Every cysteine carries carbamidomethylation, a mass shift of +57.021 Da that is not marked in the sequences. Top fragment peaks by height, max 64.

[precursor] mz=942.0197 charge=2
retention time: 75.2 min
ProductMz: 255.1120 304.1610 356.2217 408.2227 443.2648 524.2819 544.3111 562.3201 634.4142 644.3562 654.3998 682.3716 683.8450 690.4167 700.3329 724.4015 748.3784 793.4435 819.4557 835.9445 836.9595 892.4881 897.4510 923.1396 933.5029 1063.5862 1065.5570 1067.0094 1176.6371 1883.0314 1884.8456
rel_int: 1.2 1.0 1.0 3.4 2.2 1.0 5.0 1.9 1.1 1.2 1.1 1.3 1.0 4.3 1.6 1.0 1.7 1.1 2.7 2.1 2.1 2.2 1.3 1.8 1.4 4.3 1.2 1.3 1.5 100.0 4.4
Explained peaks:
1883.03  p
544.31  b5-H2O
1063.59  b9
690.42  b6
408.22  y3
819.46  b7
443.26  b4-H2O
892.49  y15 2+
835.94  y14 2+
562.32  b5
933.50  p-NH3 2+
524.28  y9-NH3 2+
Peptide: VIFTTKEPFGELIFNK (prob. 90%)
Chemical formula: C91H139N19O24 | Bonds covered: 7 of 15 | From protein: Protein involved in gliding motility SprA (SAMN05444388_101261, A0A1M5G5I4) | Taxon: Flavobacterium johnsoniae | Observed mass: 1882.025 Da | Order not shown by the fragments: F3-T5, P8-F9, G10-I13, F14-K16

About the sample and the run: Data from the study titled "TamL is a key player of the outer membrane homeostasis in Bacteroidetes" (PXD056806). Species sampled: Flavobacterium johnsoniae. The sample: medium: CYE medium. Cleaved with trypsin. Spectra were acquired on timsTOF Pro.